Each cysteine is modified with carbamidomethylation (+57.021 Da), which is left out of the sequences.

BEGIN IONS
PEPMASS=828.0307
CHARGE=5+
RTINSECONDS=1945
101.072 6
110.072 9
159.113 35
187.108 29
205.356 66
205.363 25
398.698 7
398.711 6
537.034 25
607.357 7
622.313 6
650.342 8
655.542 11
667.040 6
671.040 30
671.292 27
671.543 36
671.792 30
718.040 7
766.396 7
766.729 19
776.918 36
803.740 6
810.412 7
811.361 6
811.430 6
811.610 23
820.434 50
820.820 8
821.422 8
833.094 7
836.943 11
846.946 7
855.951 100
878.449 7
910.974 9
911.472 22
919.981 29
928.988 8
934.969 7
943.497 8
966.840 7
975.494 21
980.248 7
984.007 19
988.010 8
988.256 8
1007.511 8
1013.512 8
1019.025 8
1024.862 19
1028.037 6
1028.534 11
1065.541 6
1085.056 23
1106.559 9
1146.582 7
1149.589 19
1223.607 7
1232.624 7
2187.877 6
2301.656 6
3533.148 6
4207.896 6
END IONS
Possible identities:
1. SVLVHAGSQGQSSALLHPSPTNQQASPVIHYSPTNQQLR with an M+1 precursor (confidence 55%)
2. SVLVHAGSQGQSSALLHPSPTN(deam)QQASPVIHYSPTNQQLR (confidence 20%)
3. SVLVHAGSQGQSSALLHPSPTNQ(deam)QASPVIHYSPTNQQLR (confidence 15%)
Protein: Nuclear factor of activated T-cells, cytoplasmic 2 (NFATC2, Q13469)
Location: 783-821
Protein's organism: Homo sapiens
Identified fragments (best match):
101.072,imm. Q
110.072,imm. H
159.113,a(2)
187.108,b(2)
607.357,b(6)
622.313,y(10) 2+
766.396,b(23) 3+
766.729,b(23) 3+ 13C
776.918,y(13) 2+
811.430,y(14)-H2O 2+
820.434,y(14) 2+
836.943,b(17) 2+
846.946,y(15)-H2O 2+
855.951,y(15) 2+
910.974,y(16)-H2O 2+
911.472,y(16)-NH3 2+
919.981,y(16) 2+
928.988,b(19) 2+
943.497,y(8)
975.494,y(17)-NH3 2+
984.007,y(17) 2+
1019.025,b(21)-H2O 2+
1028.037,b(21) 2+
1028.534,b(21) 2+ 13C
1085.056,b(22) 2+
1106.559,y(9)
1223.607,y(22)-NH3 2+

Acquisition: In terms of species, the sample is from Homo sapiens. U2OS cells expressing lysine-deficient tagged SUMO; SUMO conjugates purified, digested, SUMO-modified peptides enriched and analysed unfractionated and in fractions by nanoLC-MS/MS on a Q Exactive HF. Conditions of this sample: strain: U2OS; material: cells; method: Q Exactive HF; fraction: F6. The peptides result from digestion with trypsin. Fragmented by HCD.